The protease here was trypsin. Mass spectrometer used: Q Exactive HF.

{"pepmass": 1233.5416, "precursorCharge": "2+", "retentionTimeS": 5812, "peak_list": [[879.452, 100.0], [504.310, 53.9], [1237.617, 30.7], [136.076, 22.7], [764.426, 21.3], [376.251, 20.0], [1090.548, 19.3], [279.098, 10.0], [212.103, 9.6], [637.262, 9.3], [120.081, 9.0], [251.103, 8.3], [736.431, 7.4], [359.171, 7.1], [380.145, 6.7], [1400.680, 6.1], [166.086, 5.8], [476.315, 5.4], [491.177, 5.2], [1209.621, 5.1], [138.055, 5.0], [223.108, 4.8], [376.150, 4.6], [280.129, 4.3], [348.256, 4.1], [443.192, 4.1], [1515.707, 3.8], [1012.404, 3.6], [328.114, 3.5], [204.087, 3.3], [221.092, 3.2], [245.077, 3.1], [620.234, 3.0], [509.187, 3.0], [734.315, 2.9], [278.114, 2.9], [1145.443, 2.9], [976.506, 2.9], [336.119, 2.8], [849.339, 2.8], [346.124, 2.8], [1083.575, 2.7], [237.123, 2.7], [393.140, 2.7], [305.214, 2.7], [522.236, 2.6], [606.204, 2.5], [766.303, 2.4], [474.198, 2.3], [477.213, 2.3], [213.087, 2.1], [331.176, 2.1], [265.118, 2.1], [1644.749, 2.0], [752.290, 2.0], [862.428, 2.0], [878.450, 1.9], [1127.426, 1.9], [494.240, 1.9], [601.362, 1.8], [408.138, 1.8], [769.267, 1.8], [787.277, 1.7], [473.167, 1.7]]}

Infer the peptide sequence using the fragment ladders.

Precursor (2+) at m/z 1233.5416: neutral mass 2465.069 Da.

The y series is read from the C-terminus and starts from water plus a proton (19.018):
y1 166.086: +147.068 = F
y2 223.108: +57.022 = G
y3 280.129: +57.021 = G
y4 443.192: +163.063 = Y
Taking the last y ion from MH+ leaves 2022.88 = an unresolved gap

b ladder as read from the N-terminus, with a proton (1.007) as the base:
b1 376.251: +375.244 = A with the terminal +304.21
b2 504.310: +128.059 = Q
b3 601.362: +97.052 = P
b4 764.426: +163.064 = Y
b5 879.452: +115.026 = D
b6 976.506: +97.054 = P
b7 1090.548: +114.042 = N
b8 1237.617: +147.069 = F
b9 1400.680: +163.063 = Y
b10 1515.707: +115.027 = D
b11 1644.749: +129.042 = E

Given the precursor mass, the b ion at 1644.749 and the y ion at 443.192 break bonds that are 379.14 apart: an unresolved gap

These steps get as far as (tmtpro)-AQPYDPNFYDE[379.14]YGGF, leaving the gaps open.

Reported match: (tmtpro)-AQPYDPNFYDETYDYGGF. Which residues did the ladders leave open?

379.14 Da is TYD, whose residues add up to 379.138.
The peptide's calculated mass is 2465.066 Da.

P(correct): 0.99
Explained peaks: imm F 120.081 | imm Y 136.076 | y1 166.086 | internal PN 212.103 | internal DP 213.087 | internal YG 221.092 | y2 223.108 | internal TY-CO 237.123 | internal DE 245.077 | internal YD-CO 251.103 | internal TY 265.118 | internal YGG 278.114 | internal YD 279.098 | y3 280.129 | intact tag 305.214 | internal DET-H2O 328.114 | internal DYG 336.119 | internal DET 346.124 | a1 348.256 | internal PNF 359.171 | internal PYD 376.150 | b1 376.251 | internal TYD 380.145 | internal DYGG 393.140 | internal YDE 408.138 | y4 443.192 | internal DPNF 474.198 | a2 476.315 | b2 504.310 | internal YDET 509.187 | internal PNFY 522.236 | b3 601.362 | internal PNFYD 637.262 | internal PYDPNF 734.315 | a4 736.431 | b4 764.426 | internal PNFYDE 766.303 | b5-NH3 862.428 | b5 879.452 | b6 976.506 | b7 1090.548 | a8 1209.621 | b8 1237.617 | b9 1400.680 | b10 1515.707 | b11 1644.749